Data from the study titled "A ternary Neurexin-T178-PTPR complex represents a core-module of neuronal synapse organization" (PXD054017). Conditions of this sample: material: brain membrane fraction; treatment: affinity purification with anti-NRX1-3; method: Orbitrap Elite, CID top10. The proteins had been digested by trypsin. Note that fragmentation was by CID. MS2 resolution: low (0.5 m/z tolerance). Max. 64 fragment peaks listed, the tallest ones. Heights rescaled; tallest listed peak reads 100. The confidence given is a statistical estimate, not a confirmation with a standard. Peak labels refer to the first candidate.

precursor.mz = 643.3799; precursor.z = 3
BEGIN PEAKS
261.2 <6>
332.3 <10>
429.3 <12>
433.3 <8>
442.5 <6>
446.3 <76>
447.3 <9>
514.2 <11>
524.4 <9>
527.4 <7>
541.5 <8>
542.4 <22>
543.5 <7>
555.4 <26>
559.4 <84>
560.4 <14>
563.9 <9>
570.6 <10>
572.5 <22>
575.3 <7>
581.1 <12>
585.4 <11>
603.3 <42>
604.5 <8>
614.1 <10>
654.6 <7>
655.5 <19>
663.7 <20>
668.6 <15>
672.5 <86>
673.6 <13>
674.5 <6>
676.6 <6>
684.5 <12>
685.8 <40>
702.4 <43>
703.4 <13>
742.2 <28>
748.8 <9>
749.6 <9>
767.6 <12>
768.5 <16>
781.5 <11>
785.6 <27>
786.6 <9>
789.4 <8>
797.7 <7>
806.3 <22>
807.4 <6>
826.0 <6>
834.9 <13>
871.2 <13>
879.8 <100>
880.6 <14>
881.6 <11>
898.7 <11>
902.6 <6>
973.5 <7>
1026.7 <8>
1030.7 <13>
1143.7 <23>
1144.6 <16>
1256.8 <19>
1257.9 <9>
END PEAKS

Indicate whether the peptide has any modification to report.
None.

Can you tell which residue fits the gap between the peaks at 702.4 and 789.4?
They sit 87.0 apart, and that matches serine (S) (residue mass 87.0).

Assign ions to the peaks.
y2	261.2
y3	332.3
y4	446.3
y5	559.4
y6	672.5
y7	785.6
y8	898.7
y9	1026.7
y9²⁺	514.2
y10²⁺	570.6
y11²⁺	614.1
y12²⁺	663.7
y14²⁺	748.8
y15²⁺	806.3
y16²⁺	879.8
b4	433.3
b6	603.3
b7	702.4
b8	789.4
b9	902.6
b10	1030.7
b11	1143.7
b11²⁺	572.5
b12	1256.8
b13²⁺	685.8
b14²⁺	742.2
b16²⁺	834.9
y5-H2O	541.5
y7-H2O	767.6
y7-NH3	768.5
b6-H2O	585.4
b7-H2O	684.5
b13-H2O²⁺	676.6
y4 iso1	447.3
y5 iso1	560.4
b6 iso1	604.5
y6 iso1	673.6
b7 iso1	703.4
y7 iso1	786.6
b11 iso1	1144.6
b12 iso1	1257.9

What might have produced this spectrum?
GLFDGLVSLQLLLLNANK
Estimated confidence: very strong
Runners-up: none

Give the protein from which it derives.
Slit homolog 3 protein (Slit3, Q9WVB4, Mus musculus), residues 373 to 390 (not unique: other genes encoding it, 1).